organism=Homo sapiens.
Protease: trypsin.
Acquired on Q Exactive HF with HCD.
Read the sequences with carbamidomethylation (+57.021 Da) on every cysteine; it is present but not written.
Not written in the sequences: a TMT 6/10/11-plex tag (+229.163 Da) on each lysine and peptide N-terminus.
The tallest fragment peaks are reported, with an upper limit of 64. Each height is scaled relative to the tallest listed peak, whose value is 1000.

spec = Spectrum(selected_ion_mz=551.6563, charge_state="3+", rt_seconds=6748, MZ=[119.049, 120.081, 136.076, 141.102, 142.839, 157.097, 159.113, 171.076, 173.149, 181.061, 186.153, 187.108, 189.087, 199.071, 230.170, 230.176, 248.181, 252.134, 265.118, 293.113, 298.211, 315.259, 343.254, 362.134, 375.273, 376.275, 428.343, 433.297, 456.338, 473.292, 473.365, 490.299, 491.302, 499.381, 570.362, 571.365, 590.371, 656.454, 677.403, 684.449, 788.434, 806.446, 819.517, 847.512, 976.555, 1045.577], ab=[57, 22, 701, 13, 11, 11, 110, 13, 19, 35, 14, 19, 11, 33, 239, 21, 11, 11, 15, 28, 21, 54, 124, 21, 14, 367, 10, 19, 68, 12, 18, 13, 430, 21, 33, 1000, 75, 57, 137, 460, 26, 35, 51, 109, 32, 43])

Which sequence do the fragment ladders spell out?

With a charge of 3+, the precursor at m/z 551.6563 amounts to 1651.947 Da as a neutral molecule.

y-ion ladder, read starting at the C-terminus, from H2O plus a proton (19.018):
y1 376.275: +357.257 = K(+229.16)
y2 491.302: +115.027 = D
y3 590.371: +99.069 = V
y4 677.403: +87.032 = S
y5 806.446: +129.043 = E
Remainder from the last y ion to MH+: 846.51 = a stretch that the mass alone does not identify

b series | from N-terminus | start H+ (1.007):
b1 343.254: +342.247 = L/I with the terminal +229.16
b2 456.338: +113.084 = L/I
b3 571.365: +115.027 = D
b4 684.449: +113.084 = L/I
b5 847.512: +163.063 = Y
b6 976.555: +129.043 = E

LLDLYESVDK matches; calculated mass 1651.944 Da. Caveat: nothing in these steps tells L from I.

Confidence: 0.99
Marked peaks:
  571.365 b3
  136.076 imm Y
  684.449 b4
  491.302 y2
  376.275 y1
  230.170 intact tag
  677.403 y4
  343.254 b1
  159.113 int. SV-CO
  847.512 b5
  590.371 y3
  456.338 b2
  656.454 a4
  315.259 a1
  819.517 a5
  1045.577 b7-H2O
  806.446 y5
  976.555 b6
  293.113 int. YE
  788.434 y5-H2O
  187.108 int. SV
  265.118 int. YE-CO
  473.292 y2-H2O
  428.343 a2